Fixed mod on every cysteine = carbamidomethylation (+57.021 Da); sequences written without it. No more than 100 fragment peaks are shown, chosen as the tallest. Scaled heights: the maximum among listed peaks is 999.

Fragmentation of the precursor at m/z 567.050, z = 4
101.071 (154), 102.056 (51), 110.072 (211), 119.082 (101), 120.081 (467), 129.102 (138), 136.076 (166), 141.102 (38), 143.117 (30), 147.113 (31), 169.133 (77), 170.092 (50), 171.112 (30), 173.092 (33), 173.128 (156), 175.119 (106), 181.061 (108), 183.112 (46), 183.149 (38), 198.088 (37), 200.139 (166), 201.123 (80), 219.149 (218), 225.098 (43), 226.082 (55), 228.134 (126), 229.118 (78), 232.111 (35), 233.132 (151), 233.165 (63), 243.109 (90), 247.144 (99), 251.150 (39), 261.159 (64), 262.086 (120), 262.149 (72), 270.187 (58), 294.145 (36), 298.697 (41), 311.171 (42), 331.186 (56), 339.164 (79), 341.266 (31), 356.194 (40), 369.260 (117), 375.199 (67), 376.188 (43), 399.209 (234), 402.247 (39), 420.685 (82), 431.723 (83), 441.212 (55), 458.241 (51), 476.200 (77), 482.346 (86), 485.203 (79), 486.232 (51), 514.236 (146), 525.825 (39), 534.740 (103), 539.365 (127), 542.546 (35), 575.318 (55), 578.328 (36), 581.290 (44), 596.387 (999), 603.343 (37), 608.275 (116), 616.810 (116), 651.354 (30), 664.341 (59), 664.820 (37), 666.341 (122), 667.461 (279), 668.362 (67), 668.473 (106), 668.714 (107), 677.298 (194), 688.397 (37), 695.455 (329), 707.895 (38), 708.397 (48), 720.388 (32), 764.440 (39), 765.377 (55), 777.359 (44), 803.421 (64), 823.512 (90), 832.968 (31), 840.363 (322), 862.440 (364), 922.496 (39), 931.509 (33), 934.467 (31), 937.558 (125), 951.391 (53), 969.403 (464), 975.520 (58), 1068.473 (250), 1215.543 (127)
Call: RIVLGGVQNLFVEYYDHSR, probability 99%
Modified residues: none
Calculated monoisotopic mass: 2264.1702 Da
Observed mass: 2264.171 Da
Stretches of unproven order: R1-V3
Annotated peaks: 101.071 = Imm-Q, 102.056 = Imm-E, 110.072 = Imm-H, 120.081 = Imm-F, 136.076 = Imm-Y, 143.117 = internal-LG-CO, 171.112 = internal-LG, 175.119 = y1, 200.139 = internal-VQ-CO, 201.123 = internal-VE-CO, 219.149 = internal-FV-CO, 225.098 = internal-HS, 228.134 = internal-VQ, 229.118 = internal-VE, 233.165 = b4-NH3++, 243.109 = internal-QN, 247.144 = internal-FV, 261.159 = internal-LF, 262.149 = y2, 270.187 = b5++, 298.697 = b6++, 341.266 = a3, 356.194 = internal-QNL, 369.260 = b3, 375.199 = internal-NLF, 376.188 = internal-FVE, 399.209 = y3, 420.685 = y6++, 476.200 = y7-H2O++, 482.346 = b4, 485.203 = y7++, 514.236 = y4, 525.825 = b10++, 534.740 = y8++, 539.365 = b5, 596.387 = b6, 608.275 = y9++, 664.820 = y10++, 667.461 = a7, 677.298 = y5, 695.455 = b7, 777.359 = y12-NH3++, 823.512 = b8, 840.363 = y6, 937.558 = b9, 951.391 = y7-H2O, 969.403 = y7, 1068.473 = y8, 1215.543 = y9

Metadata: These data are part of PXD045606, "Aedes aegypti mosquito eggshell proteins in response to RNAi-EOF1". This one is from Aedes aegypti aegypti. The sample: material: eggshell from mature ovarian follicles; extract: 6 M guanidine hydrochloride extraction, gel band; time: 4 days after blood meal. Protease for the digest: trypsin. Which instrument? Q Exactive Plus.